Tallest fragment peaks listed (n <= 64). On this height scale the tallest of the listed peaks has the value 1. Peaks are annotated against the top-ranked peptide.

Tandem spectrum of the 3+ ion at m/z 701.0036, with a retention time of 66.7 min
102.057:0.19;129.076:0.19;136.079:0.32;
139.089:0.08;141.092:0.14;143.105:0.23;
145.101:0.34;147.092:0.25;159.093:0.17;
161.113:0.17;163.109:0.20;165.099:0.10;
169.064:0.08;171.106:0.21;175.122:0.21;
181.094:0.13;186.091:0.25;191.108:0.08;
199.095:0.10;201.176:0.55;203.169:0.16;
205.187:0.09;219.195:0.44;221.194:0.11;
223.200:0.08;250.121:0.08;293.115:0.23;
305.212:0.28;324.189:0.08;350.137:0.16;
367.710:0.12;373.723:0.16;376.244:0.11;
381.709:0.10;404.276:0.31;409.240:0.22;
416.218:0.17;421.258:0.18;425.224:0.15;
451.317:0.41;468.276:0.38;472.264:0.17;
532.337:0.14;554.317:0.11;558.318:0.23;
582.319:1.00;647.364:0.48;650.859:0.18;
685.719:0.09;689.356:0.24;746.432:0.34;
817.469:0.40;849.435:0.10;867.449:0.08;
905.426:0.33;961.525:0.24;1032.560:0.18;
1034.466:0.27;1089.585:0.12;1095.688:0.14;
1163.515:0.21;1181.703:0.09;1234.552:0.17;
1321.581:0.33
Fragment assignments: y1 (175.122), y3 (421.258), y4 (558.318), y5 (689.356), y7 (905.426), y8 (1034.466), y9 (1163.515), y10 (1234.552), y11 (1321.581), b1 (468.276), b2 (582.319), b5 (867.449), b5-18 (849.435), a2 (554.317), imm(Y) (136.079), whole tag (305.212)
Likeliest peptide: [+304.2054]-YNPTSAEESEMHFVR (very high)
Modifications: an iTRAQ 8-plex tag on the N-terminus | Mass error: +0.0 ppm | Cleavages seen: 11 of 14

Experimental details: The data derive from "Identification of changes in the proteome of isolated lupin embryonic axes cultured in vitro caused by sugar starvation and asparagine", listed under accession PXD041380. The study covers Lupinus albus and Lupinus mutabilis. Sample details: material: embryonic axes; time: 96 h in vitro culture; medium: Heller medium. Digestion protease: trypsin. Source instrument: Q Exactive.